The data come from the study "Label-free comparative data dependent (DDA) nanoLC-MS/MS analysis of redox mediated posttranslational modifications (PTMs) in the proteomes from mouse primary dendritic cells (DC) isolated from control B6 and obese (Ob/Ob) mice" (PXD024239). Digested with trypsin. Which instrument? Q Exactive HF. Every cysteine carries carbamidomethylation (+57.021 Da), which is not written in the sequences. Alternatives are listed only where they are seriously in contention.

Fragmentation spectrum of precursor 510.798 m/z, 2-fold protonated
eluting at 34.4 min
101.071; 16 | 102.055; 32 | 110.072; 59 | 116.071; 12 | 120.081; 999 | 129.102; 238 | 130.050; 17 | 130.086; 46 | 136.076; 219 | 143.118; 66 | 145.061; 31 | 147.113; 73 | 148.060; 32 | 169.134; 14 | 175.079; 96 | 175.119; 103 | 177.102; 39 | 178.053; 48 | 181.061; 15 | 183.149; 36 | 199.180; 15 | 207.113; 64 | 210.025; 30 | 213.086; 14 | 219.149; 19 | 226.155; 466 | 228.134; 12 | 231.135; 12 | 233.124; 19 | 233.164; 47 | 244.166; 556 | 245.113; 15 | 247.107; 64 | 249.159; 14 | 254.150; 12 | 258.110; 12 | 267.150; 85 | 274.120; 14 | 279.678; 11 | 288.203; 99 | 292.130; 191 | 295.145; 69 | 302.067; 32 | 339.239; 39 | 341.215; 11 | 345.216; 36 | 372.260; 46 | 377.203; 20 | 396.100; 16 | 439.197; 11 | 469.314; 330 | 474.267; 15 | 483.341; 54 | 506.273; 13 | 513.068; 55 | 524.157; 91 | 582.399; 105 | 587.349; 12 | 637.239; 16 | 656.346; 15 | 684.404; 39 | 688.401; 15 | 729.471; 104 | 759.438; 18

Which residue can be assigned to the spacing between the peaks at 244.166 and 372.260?
Between the peaks lies a gap of 128.094, matching lysine (K), for which the residue mass is 128.095.

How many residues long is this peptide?
Peptide length = 9 residues.

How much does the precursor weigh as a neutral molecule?
A neutral mass of 1019.581 Da follows from (m/z − 1.00728) × 2.

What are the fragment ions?
  147.113 y1 +K
  244.166 y2 +P
  372.260 y3 +K
  469.314 y4 +P
  582.399 y5 +I
  729.471 y6 +F
  145.061 b2 +SG
  292.130 b3 +F
  439.197 b4 +F
  129.102 y1-H2O
  130.086 y1-NH3
  226.155 y2-H2O
  274.120 b3-H2O
  267.150 int. FF-CO
  295.145 int. FF
  339.239 int. IPK
  120.081 imm F

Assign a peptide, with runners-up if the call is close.
SGFFIPKPK
Probability: 0.99